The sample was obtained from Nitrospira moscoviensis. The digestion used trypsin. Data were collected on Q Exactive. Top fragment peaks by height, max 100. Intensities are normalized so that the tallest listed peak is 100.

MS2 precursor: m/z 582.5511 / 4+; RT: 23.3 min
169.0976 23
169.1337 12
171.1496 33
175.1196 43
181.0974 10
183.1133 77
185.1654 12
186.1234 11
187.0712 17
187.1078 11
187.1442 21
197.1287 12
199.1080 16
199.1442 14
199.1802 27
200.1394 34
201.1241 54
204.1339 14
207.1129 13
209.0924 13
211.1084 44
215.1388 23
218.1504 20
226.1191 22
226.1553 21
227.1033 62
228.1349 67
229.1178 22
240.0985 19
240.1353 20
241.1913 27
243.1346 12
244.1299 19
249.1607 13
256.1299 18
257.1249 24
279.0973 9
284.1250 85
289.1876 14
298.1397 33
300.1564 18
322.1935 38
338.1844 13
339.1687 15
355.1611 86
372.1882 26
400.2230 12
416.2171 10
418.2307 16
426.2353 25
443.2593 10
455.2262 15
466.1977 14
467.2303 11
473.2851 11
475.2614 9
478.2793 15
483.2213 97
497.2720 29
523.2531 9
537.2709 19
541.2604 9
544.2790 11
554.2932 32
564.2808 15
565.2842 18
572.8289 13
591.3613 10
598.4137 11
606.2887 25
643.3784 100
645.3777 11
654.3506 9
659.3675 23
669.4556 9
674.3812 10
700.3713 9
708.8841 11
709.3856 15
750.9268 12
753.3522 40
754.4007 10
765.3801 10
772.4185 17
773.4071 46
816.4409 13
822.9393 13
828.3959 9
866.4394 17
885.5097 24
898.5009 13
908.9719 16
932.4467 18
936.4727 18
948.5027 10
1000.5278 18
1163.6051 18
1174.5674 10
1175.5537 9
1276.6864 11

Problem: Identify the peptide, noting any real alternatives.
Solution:
1. INPGEPAEKDLYDLEPKEAAK	99%

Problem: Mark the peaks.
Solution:
y6: 643.3784
internal-GEPA: 355.1611
internal-PGE: 284.1250
b2: 228.1349
y2-NH3: 201.1241
b2-NH3: 211.1084
y6^2: 322.1935
a2: 200.1394
internal-EPA: 298.1397
internal-PKEAA: 497.2720
y11^3: 426.2353
y8: 885.5097
y2: 218.1504
y9: 1000.5278
b9: 936.4727
y10: 1163.6051
y7: 772.4185
y16^2: 908.9719
y4: 418.2307
y3: 289.1876
y4-H2O: 400.2230
y11: 1276.6864
y7-H2O: 754.4007
y8^2: 443.2593
internal-PAEKDL: 654.3506
internal-PAEKD: 541.2604

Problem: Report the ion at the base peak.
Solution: You are looking at y6 at m/z 643.3784, which corresponds to the last 6 residues (PKEAAK), charge 1+.

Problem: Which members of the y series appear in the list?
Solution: y2, y3, y4, y6, y7, y8, y9, y10, y11 and y16.

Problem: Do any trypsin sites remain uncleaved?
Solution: Missed cleavage count: 2; located after K9 and K17.

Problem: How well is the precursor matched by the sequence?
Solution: The m/z should be 582.5496 in theory, so the error is +2.6 ppm.